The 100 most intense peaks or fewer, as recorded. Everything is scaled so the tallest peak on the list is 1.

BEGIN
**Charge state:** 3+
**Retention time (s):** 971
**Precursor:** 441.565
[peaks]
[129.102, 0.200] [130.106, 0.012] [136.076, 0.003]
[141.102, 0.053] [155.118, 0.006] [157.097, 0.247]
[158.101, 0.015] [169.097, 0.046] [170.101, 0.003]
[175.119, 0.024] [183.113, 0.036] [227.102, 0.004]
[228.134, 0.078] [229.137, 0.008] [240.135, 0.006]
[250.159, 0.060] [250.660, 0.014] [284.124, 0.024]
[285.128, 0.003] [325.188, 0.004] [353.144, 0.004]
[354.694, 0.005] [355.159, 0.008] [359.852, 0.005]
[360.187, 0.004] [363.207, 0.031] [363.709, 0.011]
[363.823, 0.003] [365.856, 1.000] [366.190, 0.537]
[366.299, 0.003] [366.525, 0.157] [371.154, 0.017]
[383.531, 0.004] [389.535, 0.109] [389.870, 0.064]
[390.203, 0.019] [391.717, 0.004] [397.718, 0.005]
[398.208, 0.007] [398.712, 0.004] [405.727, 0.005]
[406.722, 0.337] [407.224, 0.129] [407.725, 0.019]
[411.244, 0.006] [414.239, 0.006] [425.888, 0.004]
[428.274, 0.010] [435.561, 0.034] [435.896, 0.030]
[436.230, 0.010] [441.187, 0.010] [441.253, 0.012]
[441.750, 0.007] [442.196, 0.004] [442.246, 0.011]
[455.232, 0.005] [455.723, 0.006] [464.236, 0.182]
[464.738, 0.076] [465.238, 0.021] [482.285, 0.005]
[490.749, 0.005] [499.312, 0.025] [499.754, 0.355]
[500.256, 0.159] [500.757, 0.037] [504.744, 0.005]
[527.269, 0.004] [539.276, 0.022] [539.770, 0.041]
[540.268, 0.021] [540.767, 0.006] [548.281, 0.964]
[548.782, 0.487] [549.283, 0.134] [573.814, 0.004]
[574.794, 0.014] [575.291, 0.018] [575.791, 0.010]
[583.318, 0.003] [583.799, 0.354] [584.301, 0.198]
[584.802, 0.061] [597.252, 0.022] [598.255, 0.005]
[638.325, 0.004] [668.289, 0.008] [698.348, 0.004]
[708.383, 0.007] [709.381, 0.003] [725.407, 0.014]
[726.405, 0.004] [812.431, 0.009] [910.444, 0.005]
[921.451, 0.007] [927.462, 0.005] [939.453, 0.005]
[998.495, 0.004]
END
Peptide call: GVAPADSPEAPRR
ID confidence: high
Other possibilities: none
Modifications: none
Calculated mass: 1321.6739 Da
Bond coverage: 9 of 12
Order not fixed by the main ion series: G1-V2, P8-E9, P11-R12
Fragment annotation:
y1	175.119
y3	428.274
y4	499.312
y4++	250.159
y6	725.407
y6++	363.207
y7	812.431
y7++	406.722
y8	927.462
y8++	464.236
y9	998.495
y9++	499.754
y10++	548.281
y10+++	365.856
y11++	583.799
y11+++	389.535
b2	157.097
b3	228.134
b4	325.188
b12++	574.794
y3-NH3	411.244
y4-NH3	482.285
y6-NH3	708.383
y6-NH3++	354.694
y7-H2O++	397.718
y7-NH3++	398.208
y8-NH3	910.444
y8-H2O++	455.232
y8-NH3++	455.723
y9-H2O++	490.749
y10-H2O++	539.276
y10-NH3++	539.770
y11-NH3++	575.291
a2	129.102
precursor-H2O+++	435.561
int. AP-CO	141.102
int. AP	169.097
int. PE	227.102
int. APA	240.135
int. PAD	284.124
int. APAD	355.159
int. PADS	371.154
int. PADSPE	597.252
a2 iso1	130.106
b2 iso1	158.101
int. AP iso1	170.101
b3 iso1	229.137
y4++ iso1	250.660
int. PAD iso1	285.128
y6++ iso1	363.709
y10+++ iso1	366.190
y10+++ iso2	366.525
y11+++ iso1	389.870
y11+++ iso2	390.203
y7-NH3++ iso1	398.712
y7++ iso1	407.224
y7++ iso2	407.725
precursor-H2O+++ iso1	435.896
precursor-H2O+++ iso2	436.230
y8++ iso1	464.738
y8++ iso2	465.238
y9++ iso1	500.256
y9++ iso2	500.757
y10-NH3++ iso1	540.268
y10-NH3++ iso2	540.767
y10++ iso1	548.782
y10++ iso2	549.283
y11-NH3++ iso1	575.791
y11++ iso1	584.301
y11++ iso2	584.802
int. PADSPE iso1	598.255
y6-NH3 iso1	709.381
y6 iso1	726.405

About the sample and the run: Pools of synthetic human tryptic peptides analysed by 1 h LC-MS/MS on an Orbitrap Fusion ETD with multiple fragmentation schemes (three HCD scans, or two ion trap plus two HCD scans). Sample details: run type: standard. Fragmented by HCD. The peptides are synthetic standards.